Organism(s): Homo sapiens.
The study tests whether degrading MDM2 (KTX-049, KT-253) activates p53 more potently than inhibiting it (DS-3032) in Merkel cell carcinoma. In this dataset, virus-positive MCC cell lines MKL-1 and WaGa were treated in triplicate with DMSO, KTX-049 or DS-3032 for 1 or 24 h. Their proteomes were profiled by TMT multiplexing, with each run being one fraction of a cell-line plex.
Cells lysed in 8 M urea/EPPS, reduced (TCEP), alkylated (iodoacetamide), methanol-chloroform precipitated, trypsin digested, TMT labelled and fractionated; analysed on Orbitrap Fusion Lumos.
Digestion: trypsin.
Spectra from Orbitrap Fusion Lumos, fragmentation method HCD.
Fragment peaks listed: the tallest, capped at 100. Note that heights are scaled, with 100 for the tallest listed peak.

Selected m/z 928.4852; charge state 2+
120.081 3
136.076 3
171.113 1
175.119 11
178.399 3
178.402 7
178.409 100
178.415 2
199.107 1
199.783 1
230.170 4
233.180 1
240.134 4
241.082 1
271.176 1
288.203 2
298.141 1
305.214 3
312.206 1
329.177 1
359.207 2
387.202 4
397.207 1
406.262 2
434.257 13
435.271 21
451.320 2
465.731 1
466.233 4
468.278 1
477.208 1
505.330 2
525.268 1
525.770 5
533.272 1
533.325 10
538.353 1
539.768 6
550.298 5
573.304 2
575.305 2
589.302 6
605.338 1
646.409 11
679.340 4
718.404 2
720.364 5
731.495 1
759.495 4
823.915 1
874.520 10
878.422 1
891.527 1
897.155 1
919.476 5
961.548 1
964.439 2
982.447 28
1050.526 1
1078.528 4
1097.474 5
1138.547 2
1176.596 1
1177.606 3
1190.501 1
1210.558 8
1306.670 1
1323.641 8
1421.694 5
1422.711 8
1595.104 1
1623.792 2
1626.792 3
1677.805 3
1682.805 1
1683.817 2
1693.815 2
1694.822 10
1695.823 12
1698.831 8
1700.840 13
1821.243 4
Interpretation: [TMTpro]-EVILDSSEEDFIR (secure)
Modified residues: a TMTpro tag on the N-terminus | Chemical formula: C75[13C]7H131N17[15N]2O29 | Calculated mass: 1854.9536 Da | Explained intensity: 41% | Cleavages seen: 11 of 12 | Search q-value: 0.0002 | Protein match: 1-phosphatidylinositol 3-phosphate 5-kinase (PIKFYVE, Q9Y2I7) | Organism: Homo sapiens | Neutral mass: 1854.956 Da
Matched peaks: 120.08 (immonium F), 175.12 (y_1+), 271.18 (y_2-NH3+), 288.20 (y_2+), 305.21 (cleaved tag), 406.26 (a_1+), 434.26 (b_1+), 435.27 (y_3+), 505.33 (a_2+), 533.27 (y_4-NH3+), 533.33 (b_2+), 550.30 (y_4+), 646.41 (b_3+), 679.34 (y_5+), 731.50 (a_4+), 759.50 (b_4+), 874.52 (b_5+), 919.48 (precursor-H2O++), 961.55 (b_6+), 964.44 (y_8-H2O+), 982.45 (y_8+), 1097.47 (y_9+), 1210.56 (y_10+), 1306.67 (b_9+), 1323.64 (y_11+), 1421.69 (b_10+), 1422.71 (y_12+)